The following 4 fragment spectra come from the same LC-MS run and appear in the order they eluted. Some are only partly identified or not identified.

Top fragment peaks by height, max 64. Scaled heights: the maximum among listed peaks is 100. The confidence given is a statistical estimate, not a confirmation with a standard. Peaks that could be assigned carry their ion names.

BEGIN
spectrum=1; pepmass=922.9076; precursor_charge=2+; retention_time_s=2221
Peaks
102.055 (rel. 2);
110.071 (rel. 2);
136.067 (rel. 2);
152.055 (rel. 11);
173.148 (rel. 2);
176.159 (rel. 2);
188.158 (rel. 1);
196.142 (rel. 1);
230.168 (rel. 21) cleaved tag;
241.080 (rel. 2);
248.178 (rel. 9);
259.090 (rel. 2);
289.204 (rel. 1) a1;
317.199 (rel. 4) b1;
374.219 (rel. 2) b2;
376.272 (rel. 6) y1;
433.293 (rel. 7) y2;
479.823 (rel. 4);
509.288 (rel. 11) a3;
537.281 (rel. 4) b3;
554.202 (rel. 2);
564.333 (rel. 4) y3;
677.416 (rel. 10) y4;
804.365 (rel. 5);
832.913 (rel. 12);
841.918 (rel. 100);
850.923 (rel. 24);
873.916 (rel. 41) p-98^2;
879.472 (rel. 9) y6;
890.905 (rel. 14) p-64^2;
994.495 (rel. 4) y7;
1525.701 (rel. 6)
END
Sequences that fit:
- (+229.16)-SGYM(+15.99)S(+79.97)DSDLMGK(+229.16), probability 0.98
Neutral mass: 1843.801 Da
Residues whose order the peaks leave open: M4-S5, S7-D8

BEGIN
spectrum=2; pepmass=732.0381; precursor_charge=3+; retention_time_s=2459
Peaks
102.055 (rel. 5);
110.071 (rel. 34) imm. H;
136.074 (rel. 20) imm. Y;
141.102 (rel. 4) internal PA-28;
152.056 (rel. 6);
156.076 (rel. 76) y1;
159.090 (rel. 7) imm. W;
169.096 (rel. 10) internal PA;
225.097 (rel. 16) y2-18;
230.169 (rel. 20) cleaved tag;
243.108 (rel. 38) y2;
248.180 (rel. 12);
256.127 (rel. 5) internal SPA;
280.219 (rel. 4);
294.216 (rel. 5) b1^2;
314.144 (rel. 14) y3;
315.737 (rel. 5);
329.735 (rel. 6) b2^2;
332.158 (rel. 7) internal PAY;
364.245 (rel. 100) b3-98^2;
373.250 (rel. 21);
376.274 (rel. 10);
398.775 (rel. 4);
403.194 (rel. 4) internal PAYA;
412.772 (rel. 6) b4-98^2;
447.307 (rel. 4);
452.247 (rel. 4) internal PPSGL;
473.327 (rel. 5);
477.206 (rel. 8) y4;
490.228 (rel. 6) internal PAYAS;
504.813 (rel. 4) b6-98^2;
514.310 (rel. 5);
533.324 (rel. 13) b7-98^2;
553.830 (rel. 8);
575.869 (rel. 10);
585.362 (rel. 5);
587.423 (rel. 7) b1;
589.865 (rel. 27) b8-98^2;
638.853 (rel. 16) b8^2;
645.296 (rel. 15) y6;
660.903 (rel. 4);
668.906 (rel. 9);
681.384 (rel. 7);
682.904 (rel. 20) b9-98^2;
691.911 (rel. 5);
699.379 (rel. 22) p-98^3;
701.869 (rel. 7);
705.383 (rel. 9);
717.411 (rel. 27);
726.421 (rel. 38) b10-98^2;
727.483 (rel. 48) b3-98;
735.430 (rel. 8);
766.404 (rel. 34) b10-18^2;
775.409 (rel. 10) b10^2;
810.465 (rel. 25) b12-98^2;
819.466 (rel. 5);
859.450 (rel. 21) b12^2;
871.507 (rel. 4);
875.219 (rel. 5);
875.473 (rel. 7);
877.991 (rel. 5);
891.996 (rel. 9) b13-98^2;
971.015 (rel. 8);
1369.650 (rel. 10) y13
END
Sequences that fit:
- (+229.16)-K(+229.16)AS(+79.97)PPSGLWSPAYASH, probability 0.99
Neutral mass: 2193.092 Da
Residues whose order the peaks leave open: P4-L8, W9-S10, P11-A12

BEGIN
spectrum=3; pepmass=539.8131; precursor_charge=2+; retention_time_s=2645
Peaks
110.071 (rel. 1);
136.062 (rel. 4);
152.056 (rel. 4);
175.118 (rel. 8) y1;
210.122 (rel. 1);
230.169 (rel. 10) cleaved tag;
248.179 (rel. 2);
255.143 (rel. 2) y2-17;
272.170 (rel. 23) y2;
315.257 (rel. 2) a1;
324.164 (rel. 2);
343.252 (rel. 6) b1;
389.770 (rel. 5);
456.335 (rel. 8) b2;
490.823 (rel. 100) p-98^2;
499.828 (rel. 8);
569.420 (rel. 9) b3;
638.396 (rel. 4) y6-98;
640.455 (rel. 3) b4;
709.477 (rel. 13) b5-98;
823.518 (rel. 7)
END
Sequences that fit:
- (+229.16)-LLLAS(+79.97)PR, probability 0.95
Neutral mass: 1077.612 Da
Residues whose order the peaks leave open: none

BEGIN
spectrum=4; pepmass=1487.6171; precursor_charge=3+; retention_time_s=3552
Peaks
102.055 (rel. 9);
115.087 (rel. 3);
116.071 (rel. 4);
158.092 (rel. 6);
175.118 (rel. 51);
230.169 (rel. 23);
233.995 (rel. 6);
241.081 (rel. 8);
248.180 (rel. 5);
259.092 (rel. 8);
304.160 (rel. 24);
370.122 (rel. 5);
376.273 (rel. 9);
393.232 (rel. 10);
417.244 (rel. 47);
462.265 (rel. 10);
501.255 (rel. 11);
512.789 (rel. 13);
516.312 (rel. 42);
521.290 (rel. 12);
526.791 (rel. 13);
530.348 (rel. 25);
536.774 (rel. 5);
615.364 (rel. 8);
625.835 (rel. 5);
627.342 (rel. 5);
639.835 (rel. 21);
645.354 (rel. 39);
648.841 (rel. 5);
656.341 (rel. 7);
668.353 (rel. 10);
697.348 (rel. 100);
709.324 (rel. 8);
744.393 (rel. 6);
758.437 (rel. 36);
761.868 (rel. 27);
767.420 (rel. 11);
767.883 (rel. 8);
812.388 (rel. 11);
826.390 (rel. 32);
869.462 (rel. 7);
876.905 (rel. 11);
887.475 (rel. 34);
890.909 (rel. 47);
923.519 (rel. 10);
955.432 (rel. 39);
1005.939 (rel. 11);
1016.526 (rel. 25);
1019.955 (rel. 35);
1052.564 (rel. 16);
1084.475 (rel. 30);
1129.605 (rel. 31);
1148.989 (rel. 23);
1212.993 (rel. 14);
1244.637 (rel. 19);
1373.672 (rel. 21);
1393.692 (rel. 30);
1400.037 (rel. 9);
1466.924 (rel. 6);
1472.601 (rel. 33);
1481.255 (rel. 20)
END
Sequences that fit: not identified
Neutral mass: 4459.829 Da

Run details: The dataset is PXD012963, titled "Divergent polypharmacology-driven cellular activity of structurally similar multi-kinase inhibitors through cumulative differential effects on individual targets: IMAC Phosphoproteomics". The sample is from Homo sapiens. H1155 cells treated 3 h with 1 µM drug or DMSO; TMT 6-plex labelling, basic pH reversed-phase fractionation into 12 fractions, IMAC phosphopeptide enrichment; nano C18 LC, 120 min gradient, Q Exactive Plus data-dependent MS/MS. Sample details: strain: NCI-H1155; material: cells; health: lung cancer cell line; dose: 1 µM; time: 3 h; extract: IMAC phosphopeptide enrichment; tmt channels: DMSO vehicle, foretinib, cabozantinib (duplicates each). Enzymatic digestion was performed using trypsin.